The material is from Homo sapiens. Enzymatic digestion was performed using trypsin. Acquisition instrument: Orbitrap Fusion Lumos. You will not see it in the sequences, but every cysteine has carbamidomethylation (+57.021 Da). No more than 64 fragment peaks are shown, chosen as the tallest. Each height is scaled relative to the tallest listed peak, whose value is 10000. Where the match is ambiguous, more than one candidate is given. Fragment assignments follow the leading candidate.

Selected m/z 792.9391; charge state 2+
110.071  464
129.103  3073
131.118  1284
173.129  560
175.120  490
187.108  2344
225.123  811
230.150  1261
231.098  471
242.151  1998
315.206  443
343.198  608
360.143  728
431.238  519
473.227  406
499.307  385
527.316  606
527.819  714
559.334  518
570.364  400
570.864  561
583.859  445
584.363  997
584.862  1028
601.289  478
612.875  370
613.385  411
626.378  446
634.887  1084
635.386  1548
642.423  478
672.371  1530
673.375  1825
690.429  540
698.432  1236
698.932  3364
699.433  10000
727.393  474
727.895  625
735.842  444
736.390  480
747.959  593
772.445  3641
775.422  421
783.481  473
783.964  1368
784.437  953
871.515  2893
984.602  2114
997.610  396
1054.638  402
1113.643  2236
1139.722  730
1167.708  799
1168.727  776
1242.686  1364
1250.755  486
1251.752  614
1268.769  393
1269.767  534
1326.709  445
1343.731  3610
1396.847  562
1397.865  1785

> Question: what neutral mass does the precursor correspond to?
1583.864 Da, i.e. (m/z − 1.00728) × 2.

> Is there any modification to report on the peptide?
Negative.

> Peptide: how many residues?
It has 13 residues.

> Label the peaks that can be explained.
{"175.120": "y(1) +R", "431.238": "y(3) +QQ", "559.334": "y(4) +K", "673.375": "y(5) +N", "772.445": "y(6) +V", "871.515": "y(7) +V", "984.602": "y(8) +L", "1113.643": "y(9) +E", "1242.686": "y(10) +E", "1343.731": "y(11) +T", "672.371": "y(11)^2", "242.151": "b(2) +LQ", "343.198": "b(3) +T", "601.289": "b(5) +EE", "1326.709": "y(11)-17", "727.393": "y(12)-18^2", "225.123": "b(2)-17", "315.206": "a(3)", "360.143": "TEE internal", "473.227": "TEEL internal", "727.895": "y(12)-18^2 isotope"}

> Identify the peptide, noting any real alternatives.
LQTEELVVNKQQR (high)

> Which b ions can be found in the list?
b2, b3 and b5.